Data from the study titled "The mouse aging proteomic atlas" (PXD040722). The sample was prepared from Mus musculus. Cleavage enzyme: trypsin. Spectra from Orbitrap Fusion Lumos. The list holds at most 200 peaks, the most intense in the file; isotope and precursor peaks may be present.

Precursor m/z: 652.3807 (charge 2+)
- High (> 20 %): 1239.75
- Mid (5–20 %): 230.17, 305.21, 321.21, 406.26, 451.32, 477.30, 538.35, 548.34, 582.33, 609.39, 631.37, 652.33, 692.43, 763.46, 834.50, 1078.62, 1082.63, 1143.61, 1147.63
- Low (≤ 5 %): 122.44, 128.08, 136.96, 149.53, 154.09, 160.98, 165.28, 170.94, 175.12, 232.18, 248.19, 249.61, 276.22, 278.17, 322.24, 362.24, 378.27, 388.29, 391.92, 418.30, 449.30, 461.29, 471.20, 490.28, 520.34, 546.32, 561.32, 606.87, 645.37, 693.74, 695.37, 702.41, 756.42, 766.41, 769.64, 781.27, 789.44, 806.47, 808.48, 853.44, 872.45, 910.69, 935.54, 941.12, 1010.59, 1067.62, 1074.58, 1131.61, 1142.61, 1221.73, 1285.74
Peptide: (tmtpro)-TAAM(ox)ASK(tmtpro) (very strong)
Calculated monoisotopic mass: 1302.7463 Da
Mass error: +0.4 ppm
Intensity explained: 32%
Protein match: UDP-glucuronosyltransferase 3A1 (Ugt3a1, Q3UP75)
Species: Mus musculus
Order taken from the database: none
What each peak is:
ion	m/z
y1	451.32
y2	538.35
y3	609.39
y4	756.42
b1	406.26
b2	477.30
b3	548.34
b4	695.37
b5	766.41
b6	853.44
y4-CH4SO	692.43
y5-CH4SO	763.46
y6-CH4SO	834.50
b4-CH4SO	631.37
b5-CH4SO	702.41
b6-CH4SO	789.44
a1	378.27
a2	449.30
a3	520.34
cleaved tag	305.21